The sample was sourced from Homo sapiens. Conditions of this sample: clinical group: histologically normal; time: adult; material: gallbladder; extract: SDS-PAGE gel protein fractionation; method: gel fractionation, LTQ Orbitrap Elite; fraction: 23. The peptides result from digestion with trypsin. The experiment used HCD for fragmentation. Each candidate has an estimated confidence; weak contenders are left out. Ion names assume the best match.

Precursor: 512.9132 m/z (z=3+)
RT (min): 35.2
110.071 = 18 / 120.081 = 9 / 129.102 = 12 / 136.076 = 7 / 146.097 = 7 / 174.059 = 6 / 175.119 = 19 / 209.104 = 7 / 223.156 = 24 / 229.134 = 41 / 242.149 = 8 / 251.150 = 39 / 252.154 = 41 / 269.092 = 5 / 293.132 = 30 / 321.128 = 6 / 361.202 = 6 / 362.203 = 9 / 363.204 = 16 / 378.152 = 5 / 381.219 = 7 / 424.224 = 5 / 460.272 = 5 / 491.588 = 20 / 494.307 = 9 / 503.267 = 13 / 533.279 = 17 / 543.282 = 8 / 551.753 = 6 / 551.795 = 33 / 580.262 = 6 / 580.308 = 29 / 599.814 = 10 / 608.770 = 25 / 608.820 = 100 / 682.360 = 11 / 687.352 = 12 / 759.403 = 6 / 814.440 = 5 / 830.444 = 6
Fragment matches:
120.081,immonium F
174.059,b1
175.119,y1
293.132,a2
321.128,b2
378.152,b3
424.224,y8++
Putative peptide: [Acetyl]-MFGGPGTASRPSSSR
How sure: very likely, 90%
Mods: acetylation on the N-terminus; Elemental formula: C63H101N21O22S; Monoisotopic mass: 1535.7151 Da; Precursor error: +1.8 ppm; Intensity explained: 13%; Protein: Vimentin (VIM, P08670); Organism: Homo sapiens; Measured neutral mass: 1535.718 Da